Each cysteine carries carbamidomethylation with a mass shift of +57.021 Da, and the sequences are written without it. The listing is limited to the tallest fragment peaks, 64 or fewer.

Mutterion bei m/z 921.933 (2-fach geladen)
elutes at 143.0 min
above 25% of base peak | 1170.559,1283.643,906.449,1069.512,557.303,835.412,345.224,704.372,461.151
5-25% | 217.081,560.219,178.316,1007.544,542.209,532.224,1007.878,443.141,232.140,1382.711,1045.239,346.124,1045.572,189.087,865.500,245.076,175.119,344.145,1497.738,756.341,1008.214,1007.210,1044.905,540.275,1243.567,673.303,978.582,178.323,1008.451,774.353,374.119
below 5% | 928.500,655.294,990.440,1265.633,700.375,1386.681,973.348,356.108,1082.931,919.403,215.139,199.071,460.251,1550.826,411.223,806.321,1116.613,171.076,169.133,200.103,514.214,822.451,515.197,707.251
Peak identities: 175.119 = y1; 189.087 = a2; 199.071 = b2-H2O; 215.139 = internal LT; 217.081 = b2; 232.140 = y2; 245.076 = internal ED; 344.145 = internal EDV; 345.224 = y3; 346.124 = b3; 356.108 = internal EED-H2O; 374.119 = internal EED; 443.141 = b4-H2O; 460.251 = y4; 461.151 = b4; 532.224 = a5; 540.275 = y5-NH3; 542.209 = b5-H2O; 557.303 = y5; 560.219 = b5; 655.294 = b6-H2O; 673.303 = b6; 704.372 = y6; 756.341 = b7-H2O; 774.353 = b7; 835.412 = y7; 906.449 = y8; 919.403 = b8-H2O; 990.440 = b9-H2O; 1008.451 = b9; 1069.512 = y9; 1170.559 = y10; 1265.633 = y11-H2O; 1283.643 = y11; 1382.711 = y12; 1497.738 = y13
Plausible peptides:
* SEEDVLTYAMFPDIGR	confident
Formula: C81H123N19O28S
Calculated mass: 1841.8506 Da
Share of listed intensity explained: 82%
Cleavages seen: 14 of 15
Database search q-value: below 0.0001
Order not shown by the fragments: S1-E2
Probably co-isolated: TMVHDNCDCANEGESMAVLTEENVIAQLQHLR (4+), giving 865.500 = y7; 973.348 = b8; 978.582 = y8; 1550.826 = y13

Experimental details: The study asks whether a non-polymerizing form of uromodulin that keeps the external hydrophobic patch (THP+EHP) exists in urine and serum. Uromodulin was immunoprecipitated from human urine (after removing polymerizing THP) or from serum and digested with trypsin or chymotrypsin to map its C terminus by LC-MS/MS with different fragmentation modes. Sample details: organism: Homo sapiens; method: Orbitrap Fusion Lumos, trypsin digest, EThcD. The peptides come from proteins digested with trypsin. Precursors were fragmented using HCD.